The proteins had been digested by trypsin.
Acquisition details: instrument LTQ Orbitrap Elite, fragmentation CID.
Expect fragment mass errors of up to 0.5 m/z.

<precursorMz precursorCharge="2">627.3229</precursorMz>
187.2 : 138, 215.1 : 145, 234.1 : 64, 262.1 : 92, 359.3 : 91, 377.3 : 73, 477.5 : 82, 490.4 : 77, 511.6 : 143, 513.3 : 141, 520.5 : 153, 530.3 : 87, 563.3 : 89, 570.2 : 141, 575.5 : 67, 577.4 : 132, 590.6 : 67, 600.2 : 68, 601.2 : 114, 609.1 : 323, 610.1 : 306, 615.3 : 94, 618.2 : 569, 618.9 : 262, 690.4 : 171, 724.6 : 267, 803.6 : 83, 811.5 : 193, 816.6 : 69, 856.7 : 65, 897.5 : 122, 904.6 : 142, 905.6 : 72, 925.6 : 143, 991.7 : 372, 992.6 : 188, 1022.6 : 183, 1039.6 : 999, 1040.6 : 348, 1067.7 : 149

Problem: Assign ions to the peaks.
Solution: 187.2 is a2, 215.1 is b2, 359.3 is y3-18, 377.3 is y3, 490.4 is y4, 513.3 is b5-17, 520.5 is y9^2, 530.3 is b5, 577.4 is y5, 618.2 is precursor-18^2, 724.6 is y6, 811.5 is y7, 925.6 is y8, 1022.6 is y9-17, 1039.6 is y9, 1040.6 is y9 13C

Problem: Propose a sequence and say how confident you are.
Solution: TINNSFSIETK - very strong

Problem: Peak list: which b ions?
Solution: b2 and b5.